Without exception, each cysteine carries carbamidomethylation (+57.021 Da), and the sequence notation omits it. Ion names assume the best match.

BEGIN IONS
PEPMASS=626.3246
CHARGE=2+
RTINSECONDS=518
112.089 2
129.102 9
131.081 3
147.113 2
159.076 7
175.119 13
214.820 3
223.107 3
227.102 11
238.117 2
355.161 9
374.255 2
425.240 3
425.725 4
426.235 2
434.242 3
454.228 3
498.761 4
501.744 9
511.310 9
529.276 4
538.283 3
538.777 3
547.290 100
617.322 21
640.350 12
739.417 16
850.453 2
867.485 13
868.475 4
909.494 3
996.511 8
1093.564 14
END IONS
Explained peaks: {"175.119": "y1 +R", "374.255": "y3 +AK", "511.310": "y4 +H", "640.350": "y5 +E", "739.417": "y6 +V", "867.485": "y7 +Q", "434.242": "y7²⁺", "996.511": "y8 +E", "498.761": "y8²⁺", "1093.564": "y9 +P", "547.290": "y9²⁺", "159.076": "b2 +GT", "850.453": "y7-NH3", "425.240": "y7-H2O²⁺", "425.725": "y7-NH3²⁺", "538.283": "y9-H2O²⁺", "538.777": "y9-NH3²⁺", "238.117": "b3-H2O", "131.081": "a2", "617.322": "precursor-H2O²⁺", "227.102": "internal-PE", "355.161": "internal-PEQ", "454.228": "internal-PEQV"}
Interpretation: GTPEQVEHAKR
P(correct): 99%
Elemental formula: C52H86N18O18
Error: -1.7 ppm
Matched intensity: 87%
Cleavages seen: 8 of 10
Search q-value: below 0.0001
Observed mass: 1250.635 Da
Stretches of unproven order: G1-T2, A9-K10

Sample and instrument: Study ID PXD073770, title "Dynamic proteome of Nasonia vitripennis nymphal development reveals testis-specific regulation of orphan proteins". Origin (species): Nasonia vitripennis. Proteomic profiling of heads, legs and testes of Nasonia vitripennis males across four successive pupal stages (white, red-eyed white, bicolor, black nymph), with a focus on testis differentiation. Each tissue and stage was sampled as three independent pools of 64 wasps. The proteins had been digested by trypsin. Instrument = Q Exactive HF.